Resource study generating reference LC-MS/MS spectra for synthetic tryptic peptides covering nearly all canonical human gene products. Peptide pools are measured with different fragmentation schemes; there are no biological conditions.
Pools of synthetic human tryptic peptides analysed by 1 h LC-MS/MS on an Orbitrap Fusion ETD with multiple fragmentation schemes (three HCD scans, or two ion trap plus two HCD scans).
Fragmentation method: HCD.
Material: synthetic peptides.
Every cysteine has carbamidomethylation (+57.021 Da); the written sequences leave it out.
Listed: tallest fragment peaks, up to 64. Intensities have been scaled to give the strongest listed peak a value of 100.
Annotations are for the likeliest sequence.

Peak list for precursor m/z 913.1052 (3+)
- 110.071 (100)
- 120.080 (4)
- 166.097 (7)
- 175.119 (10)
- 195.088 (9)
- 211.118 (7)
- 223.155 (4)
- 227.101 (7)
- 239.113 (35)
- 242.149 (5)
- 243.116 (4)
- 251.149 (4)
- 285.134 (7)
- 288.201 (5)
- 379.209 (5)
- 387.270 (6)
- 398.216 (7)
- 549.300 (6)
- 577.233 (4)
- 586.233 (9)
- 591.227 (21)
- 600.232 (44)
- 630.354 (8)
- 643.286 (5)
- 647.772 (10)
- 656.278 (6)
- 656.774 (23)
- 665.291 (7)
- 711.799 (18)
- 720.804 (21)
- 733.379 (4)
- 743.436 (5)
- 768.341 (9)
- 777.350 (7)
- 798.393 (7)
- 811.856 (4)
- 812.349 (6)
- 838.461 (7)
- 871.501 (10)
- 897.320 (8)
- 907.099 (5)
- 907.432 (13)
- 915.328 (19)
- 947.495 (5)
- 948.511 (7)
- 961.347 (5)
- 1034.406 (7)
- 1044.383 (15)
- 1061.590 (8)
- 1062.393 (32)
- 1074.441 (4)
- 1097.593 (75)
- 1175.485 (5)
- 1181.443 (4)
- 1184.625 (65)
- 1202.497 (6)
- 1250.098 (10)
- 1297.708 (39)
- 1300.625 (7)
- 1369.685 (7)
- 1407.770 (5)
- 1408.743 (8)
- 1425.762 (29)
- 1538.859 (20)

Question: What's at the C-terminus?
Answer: R, arginine.

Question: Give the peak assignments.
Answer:
immonium H 110.071
immonium F 120.080
y1 175.119
a2 211.118
HL-CO internal 223.155
PE internal 227.101
b2 239.113
LQ internal 242.149
HL internal 251.149
FH internal 285.134
y2 288.201
HLQ internal 379.209
y3 387.270
FHL internal 398.216
y9 2+ 549.300
b10-H2O 2+ 591.227
b10 2+ 600.232
y5 630.354
b11-H2O 2+ 647.772
b11 2+ 656.774
b12-H2O 2+ 711.799
b12 2+ 720.804
y6 743.436
b13-H2O 2+ 768.341
b13 2+ 777.350
b14-H2O 2+ 811.856
b14-NH3 2+ 812.349
y14 2+ 838.461
y7 871.501
b8-H2O 897.320
precursor-H2O 3+ 907.099
precursor-NH3 3+ 907.432
b8 915.328
a9 1034.406
b9-H2O 1044.383
b9 1062.393
y9 1097.593
b10-H2O 1181.443
y10 1184.625
y21 2+ 1250.098
y11 1297.708
y22 2+ 1300.625
y12-H2O 1407.770
y12-NH3 1408.743
y12 1425.762
y13 1538.859

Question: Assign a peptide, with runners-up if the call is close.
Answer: HTSTEEDDFHLQLSPEQINEVLR, 99%

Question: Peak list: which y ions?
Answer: y1, y2, y3, y5, y6, y7, y9, y10, y11, y12, y13, y14, y21 and y22.

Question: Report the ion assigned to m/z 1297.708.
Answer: m/z 1297.708, ion y11, the last 11 residues (LSPEQINEVLR), charge 1+.